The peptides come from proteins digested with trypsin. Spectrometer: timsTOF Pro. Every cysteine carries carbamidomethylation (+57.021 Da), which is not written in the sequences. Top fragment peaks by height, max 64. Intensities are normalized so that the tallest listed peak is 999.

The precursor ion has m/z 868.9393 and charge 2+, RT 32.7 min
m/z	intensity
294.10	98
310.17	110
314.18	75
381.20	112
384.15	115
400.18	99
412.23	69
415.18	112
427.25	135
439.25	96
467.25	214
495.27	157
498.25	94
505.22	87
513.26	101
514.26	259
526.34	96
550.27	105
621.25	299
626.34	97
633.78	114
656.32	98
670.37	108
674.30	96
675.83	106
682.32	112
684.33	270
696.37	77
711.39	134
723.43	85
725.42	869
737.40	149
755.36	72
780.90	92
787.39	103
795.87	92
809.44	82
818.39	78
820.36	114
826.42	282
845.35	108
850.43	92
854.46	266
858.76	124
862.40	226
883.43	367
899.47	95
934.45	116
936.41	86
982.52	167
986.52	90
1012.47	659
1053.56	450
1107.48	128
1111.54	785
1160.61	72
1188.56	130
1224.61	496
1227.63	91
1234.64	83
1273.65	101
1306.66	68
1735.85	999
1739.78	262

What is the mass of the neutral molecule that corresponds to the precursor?
The expression (m/z − 1.00728) × 2 evaluates to 1735.864 Da.

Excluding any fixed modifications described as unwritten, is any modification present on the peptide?
No, none to report.

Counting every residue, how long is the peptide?
16 residues in total.

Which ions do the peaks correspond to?
- y2, 310.17
- b4, 400.18
- y4, 498.25
- b5, 513.26
- b6, 626.34
- y5, 684.33
- y13-NH3 2+, 696.37
- b7, 725.42
- y6, 755.36
- y7, 826.42
- b8, 854.46
- y8, 883.43
- b10, 982.52
- y9, 1012.47
- b11, 1053.56
- y10, 1111.54
- y11, 1224.61

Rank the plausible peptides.
EAQAILVEGAAWSTYK
How sure: 0.90
Could also be: AEQAILVEGAAWSTYK (prob. 0.10)
Two adjacent residues could be the other way round.

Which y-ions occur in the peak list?
y2, y4, y5, y6, y7, y8, y9, y10 and y11.

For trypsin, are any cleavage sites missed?
The peptide contains none.

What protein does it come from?
GB1/RHD3-type G domain-containing protein (SEY1, A0A9W4U740), residues 485 to 500.